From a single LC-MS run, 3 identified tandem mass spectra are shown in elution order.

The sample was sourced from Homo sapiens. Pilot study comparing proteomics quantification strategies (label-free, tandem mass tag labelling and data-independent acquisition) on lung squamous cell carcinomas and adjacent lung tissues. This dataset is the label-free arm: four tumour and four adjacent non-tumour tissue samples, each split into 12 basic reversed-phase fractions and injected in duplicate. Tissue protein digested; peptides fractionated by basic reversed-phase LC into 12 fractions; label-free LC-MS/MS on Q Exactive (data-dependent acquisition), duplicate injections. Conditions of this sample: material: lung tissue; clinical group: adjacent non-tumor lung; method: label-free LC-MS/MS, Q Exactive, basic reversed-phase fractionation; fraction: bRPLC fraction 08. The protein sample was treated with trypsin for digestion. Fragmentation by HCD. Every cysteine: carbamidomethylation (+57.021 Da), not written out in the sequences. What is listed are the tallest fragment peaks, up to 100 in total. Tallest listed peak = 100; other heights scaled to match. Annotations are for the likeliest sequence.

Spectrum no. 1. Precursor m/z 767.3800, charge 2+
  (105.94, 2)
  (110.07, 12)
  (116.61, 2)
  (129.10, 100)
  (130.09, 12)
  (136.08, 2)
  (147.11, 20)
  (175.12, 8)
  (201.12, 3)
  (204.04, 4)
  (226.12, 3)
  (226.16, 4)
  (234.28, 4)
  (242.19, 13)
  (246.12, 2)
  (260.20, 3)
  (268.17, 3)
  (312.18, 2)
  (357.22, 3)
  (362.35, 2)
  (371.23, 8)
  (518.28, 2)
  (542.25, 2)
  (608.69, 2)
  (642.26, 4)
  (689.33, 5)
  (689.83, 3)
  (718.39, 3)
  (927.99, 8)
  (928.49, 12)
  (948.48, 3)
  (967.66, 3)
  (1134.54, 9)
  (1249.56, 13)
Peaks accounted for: 129.10 -> a1; 130.09 -> y1-NH3; 147.11 -> y1; 201.12 -> internal TV; 242.19 -> y2-H2O; 260.20 -> y2; 268.17 -> b2-NH3; 371.23 -> y3-H2O; 518.28 -> y4; 689.33 -> y12^2+; 718.39 -> y6; 948.48 -> y8; 1134.54 -> y10; 1249.56 -> y11
Top candidate: [+43.0058]-LKDGEETTVEEIK, highly likely, 90%
Mods: carbamylation on the N-terminus
Molecular formula: C64H108N16O27
Share of listed intensity explained: 70%
Backbone bonds with an ion: 8 of 12
Precursor neutral mass: 1532.745 Da

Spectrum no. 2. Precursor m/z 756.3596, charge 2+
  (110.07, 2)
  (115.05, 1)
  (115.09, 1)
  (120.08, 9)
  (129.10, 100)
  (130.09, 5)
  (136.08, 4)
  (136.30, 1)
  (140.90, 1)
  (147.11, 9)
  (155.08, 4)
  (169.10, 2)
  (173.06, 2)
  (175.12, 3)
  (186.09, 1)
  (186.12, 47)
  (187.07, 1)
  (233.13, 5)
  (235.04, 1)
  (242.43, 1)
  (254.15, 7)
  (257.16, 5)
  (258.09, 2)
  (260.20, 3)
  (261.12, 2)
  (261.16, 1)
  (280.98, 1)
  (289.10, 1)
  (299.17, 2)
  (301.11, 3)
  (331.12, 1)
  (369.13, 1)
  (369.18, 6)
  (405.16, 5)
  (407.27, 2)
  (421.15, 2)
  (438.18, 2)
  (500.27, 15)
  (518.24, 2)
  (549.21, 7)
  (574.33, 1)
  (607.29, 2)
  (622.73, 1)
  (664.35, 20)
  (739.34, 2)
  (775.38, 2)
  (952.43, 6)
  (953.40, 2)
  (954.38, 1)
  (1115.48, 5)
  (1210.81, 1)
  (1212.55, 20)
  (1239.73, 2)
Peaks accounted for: 115.05 -> b1; 120.08 -> imm. F; 129.10 -> y1-H2O; 130.09 -> y1-NH3; 136.08 -> imm. Y; 147.11 -> y1; 260.20 -> y2; 405.16 -> internal PCF; 407.27 -> y3; 421.15 -> internal PYC; 518.24 -> internal PCFL; 549.21 -> internal PYCQ; 664.35 -> y5; 775.38 -> y6-NH3; 952.43 -> y7; 1212.55 -> y9
Top candidate: [+43.0058]-AGKPYCQPCFLK, almost certain, 99%
Mods: carbamylation on the N-terminus
Molecular formula: C67H102N18O18S2
Share of listed intensity explained: 59%
Backbone bonds with an ion: 7 of 11
Precursor neutral mass: 1510.705 Da

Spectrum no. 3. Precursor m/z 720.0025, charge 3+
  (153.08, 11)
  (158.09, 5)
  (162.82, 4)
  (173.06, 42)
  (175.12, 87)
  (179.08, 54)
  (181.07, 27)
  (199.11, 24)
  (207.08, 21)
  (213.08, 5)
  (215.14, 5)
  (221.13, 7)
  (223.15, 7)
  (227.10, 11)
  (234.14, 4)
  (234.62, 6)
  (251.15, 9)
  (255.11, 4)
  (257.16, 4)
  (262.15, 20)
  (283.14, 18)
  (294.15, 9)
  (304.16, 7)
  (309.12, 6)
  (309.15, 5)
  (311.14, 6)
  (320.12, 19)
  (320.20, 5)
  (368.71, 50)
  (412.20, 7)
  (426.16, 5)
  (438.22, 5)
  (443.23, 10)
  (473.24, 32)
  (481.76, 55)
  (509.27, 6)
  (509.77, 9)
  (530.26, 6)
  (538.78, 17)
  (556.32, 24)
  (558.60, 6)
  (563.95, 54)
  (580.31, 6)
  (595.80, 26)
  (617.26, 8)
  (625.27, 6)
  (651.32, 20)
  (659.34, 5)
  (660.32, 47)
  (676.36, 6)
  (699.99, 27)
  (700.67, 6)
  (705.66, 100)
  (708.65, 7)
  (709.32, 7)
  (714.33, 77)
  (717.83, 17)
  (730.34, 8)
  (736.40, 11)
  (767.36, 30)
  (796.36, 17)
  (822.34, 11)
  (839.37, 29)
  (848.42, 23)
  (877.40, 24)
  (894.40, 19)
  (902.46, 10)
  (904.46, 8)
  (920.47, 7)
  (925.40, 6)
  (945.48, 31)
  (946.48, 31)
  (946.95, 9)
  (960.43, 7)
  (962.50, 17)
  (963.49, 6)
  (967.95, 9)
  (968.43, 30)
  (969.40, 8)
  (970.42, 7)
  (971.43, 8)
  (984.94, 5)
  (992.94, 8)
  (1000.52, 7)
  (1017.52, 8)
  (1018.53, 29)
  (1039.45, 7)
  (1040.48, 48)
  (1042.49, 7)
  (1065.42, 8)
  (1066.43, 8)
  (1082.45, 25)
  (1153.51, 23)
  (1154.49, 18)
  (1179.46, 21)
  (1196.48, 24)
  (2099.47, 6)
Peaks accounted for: 158.09 -> y1-NH3; 175.12 -> y1; 179.08 -> a1; 199.11 -> internal PE-CO; 207.08 -> b1; 227.10 -> internal PE; 304.16 -> y2; 368.71 -> y5^2+; 443.23 -> y3-NH3; 473.24 -> y7-NH3^2+; 481.76 -> y7^2+; 530.26 -> y8-NH3^2+; 538.78 -> y8^2+; 556.32 -> y4-NH3; 563.95 -> y13^3+; 595.80 -> y9^2+; 625.27 -> b4; 651.32 -> y10-H2O^2+; 660.32 -> y10^2+; 709.32 -> y11-NH3^2+; 714.33 -> p-NH3^3+; 717.83 -> y11^2+; 736.40 -> y5; 767.36 -> y12^2+; 822.34 -> b6-NH3; 839.37 -> b6; 848.42 -> y6-NH3; 894.40 -> y14-NH3^2+; 945.48 -> y7-NH3; 946.48 -> y7-NH3 isotope; 962.50 -> y7; 967.95 -> y15-NH3^2+; 1065.42 -> b8-NH3; 1066.43 -> b8-NH3 isotope; 1082.45 -> b8; 1179.46 -> b9-NH3; 1196.48 -> b9
Top candidate: [+43.0058]-YFDRVDENNPEYLRER, almost certain, 99%
Mods: carbamylation on the N-terminus
Molecular formula: C93H136N28O32
Share of listed intensity explained: 56%
Backbone bonds with an ion: 11 of 15
Precursor neutral mass: 2156.986 Da